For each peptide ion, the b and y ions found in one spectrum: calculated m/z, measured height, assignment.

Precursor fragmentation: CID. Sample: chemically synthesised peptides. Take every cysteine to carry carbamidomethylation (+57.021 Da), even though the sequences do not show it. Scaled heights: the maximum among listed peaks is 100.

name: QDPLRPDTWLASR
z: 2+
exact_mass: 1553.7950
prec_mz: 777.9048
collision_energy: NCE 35
data:
- x: 367.203
  relInt: 1
  annotation: "y6++"
- x: 610.331
  relInt: 1
  annotation: "b5"
- x: 632.352
  relInt: 1
  annotation: "y5"
- x: 647.333
  relInt: 4
  annotation: "b11++"
- x: 656.362
  relInt: 100
  annotation: "y11++"
- x: 713.875
  relInt: 1
  annotation: "y12++"
- x: 733.399
  relInt: 12
  annotation: "y6"
- x: 822.410
  relInt: 6
  annotation: "b7"
- x: 945.479
  relInt: 5
  annotation: "y8"

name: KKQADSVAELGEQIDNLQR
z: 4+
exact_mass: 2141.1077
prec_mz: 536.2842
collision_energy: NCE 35
data:
- x: 175.119
  relInt: 4
  annotation: "y1"
- x: 228.650
  relInt: 1
  annotation: "b4++"
- x: 286.164
  relInt: 2
  annotation: "b5++"
- x: 303.178
  relInt: 10
  annotation: "y2"
- x: 323.169
  relInt: 4
  annotation: "y5++"
- x: 376.540
  relInt: 3
  annotation: "b11+++"
- x: 379.214
  relInt: 8
  annotation: "b7++"
- x: 414.732
  relInt: 2
  annotation: "b8++"
- x: 416.262
  relInt: 4
  annotation: "y3"
- x: 419.554
  relInt: 11
  annotation: "b12+++"
- x: 443.741
  relInt: 6
  annotation: "y7++"
- x: 456.293
  relInt: 4
  annotation: "b4"
- x: 479.254
  relInt: 7
  annotation: "b9++"
- x: 499.935
  relInt: 27
  annotation: "b14+++"
- x: 508.262
  relInt: 2
  annotation: "y8++"
- x: 530.305
  relInt: 9
  annotation: "y4"
- x: 564.306
  relInt: 9
  annotation: "b11++"
- x: 576.292
  relInt: 7
  annotation: "b16+++"
- x: 613.986
  relInt: 22
  annotation: "b17+++"
- x: 628.828
  relInt: 27
  annotation: "b12++"
- x: 645.331
  relInt: 42
  annotation: "y5"
- x: 656.673
  relInt: 15
  annotation: "b18+++"
- x: 657.836
  relInt: 9
  annotation: "y11++"
- x: 692.857
  relInt: 100
  annotation: "b13++"
- x: 749.399
  relInt: 11
  annotation: "b14++"
- x: 758.416
  relInt: 14
  annotation: "y6"
- x: 806.912
  relInt: 4
  annotation: "b15++"
- x: 863.934
  relInt: 12
  annotation: "b16++"
- x: 886.474
  relInt: 1
  annotation: "y7"
- x: 920.476
  relInt: 2
  annotation: "b17++"

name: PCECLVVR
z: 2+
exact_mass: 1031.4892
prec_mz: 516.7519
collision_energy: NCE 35
data:
- x: 175.119
  relInt: 10
  annotation: "y1"
- x: 243.674
  relInt: 12
  annotation: "y4++"
- x: 258.091
  relInt: 30
  annotation: "b2"
- x: 274.187
  relInt: 10
  annotation: "y2"
- x: 373.256
  relInt: 14
  annotation: "y3"
- x: 387.133
  relInt: 19
  annotation: "b3"
- x: 388.210
  relInt: 3
  annotation: "y6++"
- x: 468.225
  relInt: 33
  annotation: "y7++"
- x: 486.340
  relInt: 17
  annotation: "y4"
- x: 547.164
  relInt: 6
  annotation: "b4"
- x: 646.370
  relInt: 36
  annotation: "y5"
- x: 660.248
  relInt: 8
  annotation: "b5"
- x: 759.316
  relInt: 14
  annotation: "b6"
- x: 775.413
  relInt: 100
  annotation: "y6"
- x: 858.385
  relInt: 12
  annotation: "b7"
- x: 935.444
  relInt: 46
  annotation: "y7"